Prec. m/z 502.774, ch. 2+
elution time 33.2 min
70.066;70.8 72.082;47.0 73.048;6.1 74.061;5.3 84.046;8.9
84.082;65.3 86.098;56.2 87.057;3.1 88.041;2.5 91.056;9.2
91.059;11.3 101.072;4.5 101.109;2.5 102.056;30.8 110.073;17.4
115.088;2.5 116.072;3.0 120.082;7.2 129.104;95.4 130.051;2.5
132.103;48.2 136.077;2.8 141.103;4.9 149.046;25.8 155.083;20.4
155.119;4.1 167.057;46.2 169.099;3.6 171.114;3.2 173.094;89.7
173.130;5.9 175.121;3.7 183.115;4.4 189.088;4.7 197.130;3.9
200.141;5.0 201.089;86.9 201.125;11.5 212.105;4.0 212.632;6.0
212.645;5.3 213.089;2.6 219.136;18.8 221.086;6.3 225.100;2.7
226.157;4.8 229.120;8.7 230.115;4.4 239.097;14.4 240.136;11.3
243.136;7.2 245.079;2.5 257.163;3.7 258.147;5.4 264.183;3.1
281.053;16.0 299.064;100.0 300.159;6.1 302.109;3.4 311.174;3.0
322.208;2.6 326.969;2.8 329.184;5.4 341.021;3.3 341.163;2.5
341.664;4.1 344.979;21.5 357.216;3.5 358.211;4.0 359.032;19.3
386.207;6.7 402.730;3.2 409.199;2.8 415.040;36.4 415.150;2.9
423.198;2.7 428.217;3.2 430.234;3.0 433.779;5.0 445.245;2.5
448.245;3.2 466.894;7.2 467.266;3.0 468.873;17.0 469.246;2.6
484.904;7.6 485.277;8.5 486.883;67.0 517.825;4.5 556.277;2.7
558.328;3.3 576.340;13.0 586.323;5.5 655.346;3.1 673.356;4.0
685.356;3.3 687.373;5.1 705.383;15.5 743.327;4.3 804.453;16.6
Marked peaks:
| m/z | ion |
|---|---|
| 173.094 | a2+ |
| 201.089 | b2+ |
| 84.082 | K-NH3 immonium |
| 86.098 | L/I immonium |
| 132.103 | y1+ |
| 72.082 | V immonium |
| 102.056 | E immonium |
| 219.136 | y2+ |
| 804.453 | y7+ |
| 705.383 | y6+ |
| 576.340 | y5+ |
| 201.125 | y2-H2O+ |
| 84.046 | E-H2O immonium |
| 485.277 | internal-VEKQ |
| 386.207 | internal-EKQ |
| 300.159 | b3+ |
| 74.061 | T immonium |
| 687.373 | y6-H2O+ |
| 101.072 | Q immonium |
| 358.211 | internal-KQT |
| 357.216 | internal-VEK |
| 558.328 | y5-H2O+ |
| 685.356 | b6+ |
| 448.245 | y4+ |
| 428.217 | b8-H2O++ |
| 402.730 | y7++ |
| 430.234 | y4-H2O+ |
| 445.245 | internal-KQTS |
| 101.109 | K immonium |
First choice: AEVEKQTSL
Confidence in the match: 0.99
Other contenders: n/a
Elemental formula: C42H73N11O17
Theoretical neutral mass: 1003.5186 Da
Explained intensity: 41%
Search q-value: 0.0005
Protein match: ATP-dependent clpX-like chaperone, mitochondrial (CLPX, O76031)
Location: 213-221
Organism: Homo sapiens
Order not fixed by the main ion series: A1-E2

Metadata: Source species: Homo sapiens. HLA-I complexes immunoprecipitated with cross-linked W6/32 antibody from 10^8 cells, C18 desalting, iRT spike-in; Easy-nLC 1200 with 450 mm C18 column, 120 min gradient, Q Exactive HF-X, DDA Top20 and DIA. The sample: strain: HAP1; material: cultured cells; extract: HLA class I immunopeptides (W6/32 immunoprecipitation). The samples were not digested with a protease. Fragmented using HCD.